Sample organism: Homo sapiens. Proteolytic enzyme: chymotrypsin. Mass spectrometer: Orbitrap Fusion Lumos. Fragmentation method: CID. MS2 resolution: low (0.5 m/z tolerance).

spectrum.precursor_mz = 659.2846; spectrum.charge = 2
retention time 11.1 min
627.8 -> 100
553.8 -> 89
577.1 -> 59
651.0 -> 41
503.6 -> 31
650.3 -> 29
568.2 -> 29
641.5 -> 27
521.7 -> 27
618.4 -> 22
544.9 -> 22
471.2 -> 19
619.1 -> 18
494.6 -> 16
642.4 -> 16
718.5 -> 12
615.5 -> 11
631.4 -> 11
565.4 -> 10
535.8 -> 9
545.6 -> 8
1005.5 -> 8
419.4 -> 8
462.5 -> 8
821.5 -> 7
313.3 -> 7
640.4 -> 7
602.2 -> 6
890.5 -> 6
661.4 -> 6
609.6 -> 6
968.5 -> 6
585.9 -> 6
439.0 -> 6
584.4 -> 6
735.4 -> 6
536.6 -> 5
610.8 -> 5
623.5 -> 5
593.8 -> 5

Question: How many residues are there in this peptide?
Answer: Peptide length = 10 residues.

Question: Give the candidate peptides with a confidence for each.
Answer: PDHM[+15.9949]KQHDFF
Probability correct: 0.99

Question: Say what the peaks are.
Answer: [(313.3, "y2"), (503.6, "b8 2+"), (565.4, "y4"), (577.1, "b9 2+"), (650.3, "p-H2O 2+"), (735.4, "b6-H2O"), (821.5, "y6"), (890.5, "b7"), (968.5, "y7"), (1005.5, "b8")]

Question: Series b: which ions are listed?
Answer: b7, b8 and b9.

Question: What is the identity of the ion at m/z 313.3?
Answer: At m/z 313.3 the ion is y2, which denotes the last 2 residues (FF), charge 1+.

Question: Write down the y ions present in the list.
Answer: y2, y4, y6 and y7.

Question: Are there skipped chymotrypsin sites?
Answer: 1 found, after F9.